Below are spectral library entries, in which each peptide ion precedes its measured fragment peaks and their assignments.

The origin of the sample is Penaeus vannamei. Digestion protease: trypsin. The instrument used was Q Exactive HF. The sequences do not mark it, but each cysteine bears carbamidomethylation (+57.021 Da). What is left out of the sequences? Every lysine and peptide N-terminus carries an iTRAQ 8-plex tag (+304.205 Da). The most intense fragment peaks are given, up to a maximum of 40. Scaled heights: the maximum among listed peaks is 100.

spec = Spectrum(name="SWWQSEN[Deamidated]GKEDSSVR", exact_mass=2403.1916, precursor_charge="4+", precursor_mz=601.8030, peaks=[(101.071,4,"imm. Q"),(110.072,12),(130.065,11),(136.076,5),(139.087,7),(143.099,5),(145.099,7),(147.110,4),(156.077,7),(157.097,4),(158.081,100),(159.092,32,"imm. W"),(170.118,94),(175.119,10,"y1"),(187.087,6),(201.182,12),(203.184,4),(219.193,12),(221.194,5),(227.176,18),(253.078,5),(305.209,7),(359.182,4),(374.232,6),(392.243,10,"b1"),(418.294,6),(433.266,5),(445.304,14),(448.253,8,"y4"),(451.315,15),(515.274,4),(522.352,4),(550.328,5,"a2"),(560.312,5,"b2-18"),(578.323,13,"b2"),(591.325,14,"y8^2"),(593.311,9),(648.840,7,"y9^2"),(756.876,11,"y11^2"),(812.396,5,"y12-17^2")])
How sure: confident

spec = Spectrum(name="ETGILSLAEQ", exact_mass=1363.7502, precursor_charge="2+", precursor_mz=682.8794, peaks=[(110.071,23),(130.050,36,"y1-17"),(136.076,30),(139.086,12),(141.093,15),(143.101,11),(145.099,16),(147.076,71,"y1"),(147.110,12),(158.081,11),(160.088,16),(163.099,11),(163.110,11),(175.119,14),(201.087,11),(201.123,12),(201.182,24),(203.184,13),(205.190,15),(219.193,28),(221.194,11),(223.200,15),(240.098,13),(241.081,18),(253.079,100),(258.109,37,"y2-18"),(259.091,19,"y2-17"),(305.207,22),(404.275,27),(434.253,27,"b1"),(444.258,13),(451.315,41),(471.116,15),(592.322,27,"b3"),(677.415,11,"a4"),(705.407,38,"b4"),(818.493,23,"b5"),(887.513,32,"b6-18"),(905.523,25,"b6"),(1000.598,13,"b7-18")])
How sure: confident